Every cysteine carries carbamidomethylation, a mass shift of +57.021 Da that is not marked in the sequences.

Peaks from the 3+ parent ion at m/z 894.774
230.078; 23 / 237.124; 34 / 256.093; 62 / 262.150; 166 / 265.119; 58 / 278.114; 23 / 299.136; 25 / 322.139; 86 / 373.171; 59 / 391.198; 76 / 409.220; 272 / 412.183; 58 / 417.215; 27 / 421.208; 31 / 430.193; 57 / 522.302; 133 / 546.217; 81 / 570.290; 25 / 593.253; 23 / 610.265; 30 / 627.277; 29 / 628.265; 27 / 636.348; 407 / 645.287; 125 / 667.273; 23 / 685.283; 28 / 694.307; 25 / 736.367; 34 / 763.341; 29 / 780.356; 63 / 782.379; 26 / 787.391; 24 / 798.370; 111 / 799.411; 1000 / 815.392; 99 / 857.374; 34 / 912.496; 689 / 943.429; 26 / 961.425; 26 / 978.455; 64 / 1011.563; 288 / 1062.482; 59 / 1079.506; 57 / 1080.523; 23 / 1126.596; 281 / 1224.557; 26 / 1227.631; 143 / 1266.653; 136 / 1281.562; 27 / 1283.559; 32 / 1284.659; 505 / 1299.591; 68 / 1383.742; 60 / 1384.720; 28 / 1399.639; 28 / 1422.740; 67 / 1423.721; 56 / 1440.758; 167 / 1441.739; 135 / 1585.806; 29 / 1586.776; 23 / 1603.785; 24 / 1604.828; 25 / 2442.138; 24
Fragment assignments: internal-NS[Formyl] at 230.078, internal-YT-CO at 237.124, y2 at 262.150, internal-YT at 265.119, internal-YN at 278.114, b3-H2O at 299.136, internal-TYG at 322.139, internal-VGTD at 373.171, y6-H2O++ at 391.198, y3 at 409.220, internal-TYGV at 421.208, y4 at 522.302, b5 at 546.217, b6-H2O at 627.277, b6-NH3 at 628.265, y5 at 636.348, b6 at 645.287, b7-NH3 at 685.283, y6-NH3 at 782.379, a8 at 787.391, b8-NH3 at 798.370, y6 at 799.411, b8 at 815.392, y7 at 912.496, b9-NH3 at 961.425, b9 at 978.455, y8 at 1011.563, b10-NH3 at 1062.482, b10 at 1079.506, y9 at 1126.596, b11-H2O at 1224.557, y10 at 1227.631, y11-H2O at 1266.653, b12-H2O at 1281.562, y11 at 1284.659, b12 at 1299.591, y12 at 1383.742, y13-H2O at 1422.740, y13-NH3 at 1423.721, y13 at 1440.758, y14-H2O at 1585.806, y14-NH3 at 1586.776
ID: STQNS[Formyl]VGLYTYGVGTDVLYNIFSR
ID confidence: probable, 85%
Not ruled out: another sequence or form - unlikely, 15%
Theoretical neutral mass: 2681.2973 Da | Explained intensity: 87% | Cleavages seen: 17 of 23 | Measured neutral mass: 2681.300 Da

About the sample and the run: Recorded for this sample: organism: Helicobacter pylori. Proteins were subjected to digestion with trypsin.